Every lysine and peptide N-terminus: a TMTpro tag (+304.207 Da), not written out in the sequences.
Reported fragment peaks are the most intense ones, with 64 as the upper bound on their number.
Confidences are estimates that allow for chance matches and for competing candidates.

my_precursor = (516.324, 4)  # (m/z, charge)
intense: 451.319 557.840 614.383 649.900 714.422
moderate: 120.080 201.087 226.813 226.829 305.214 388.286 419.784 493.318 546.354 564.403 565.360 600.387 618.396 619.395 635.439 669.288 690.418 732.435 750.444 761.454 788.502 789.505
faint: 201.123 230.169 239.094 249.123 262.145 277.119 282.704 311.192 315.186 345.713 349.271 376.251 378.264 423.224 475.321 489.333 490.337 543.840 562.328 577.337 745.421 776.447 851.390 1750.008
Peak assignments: {"451.32": "y1 +K", "564.40": "y2 +L", "282.70": "y2++", "635.44": "y3 +A", "419.78": "b2++ +TK", "493.32": "b3++ +F", "557.84": "b4++ +E", "614.38": "b5++ +L", "649.90": "b6++ +A", "714.42": "b7++ +E", "378.26": "a1", "201.09": "int. AE", "249.12": "int. FE-CO", "277.12": "int. FE", "120.08": "immonium F", "305.21": "whole tag"}
Rank 1: TKFELAEALK - 99%
Modifications: only the fixed ones
Matched intensity: 60%
Bond coverage: 8 of 9
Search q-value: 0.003
Protein match: Diaminopimelate decarboxylase (lysA, Q6MM66)
Taxon: Bdellovibrio bacteriovorus
Observed mass: 2061.267 Da
Order not fixed by the main ion series: T1-K2

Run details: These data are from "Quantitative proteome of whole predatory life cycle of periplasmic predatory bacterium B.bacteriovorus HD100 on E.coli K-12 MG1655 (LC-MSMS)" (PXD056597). This sample is of Bdellovibrio bacteriovorus HD100 origin. Recorded for this sample: strain: HD100 and K-12 MG1655; material: cell pellet; genotype: wild type; medium: Ca/HEPES buffer. The peptides come from proteins digested with trypsin. Data acquired on Orbitrap Fusion Lumos.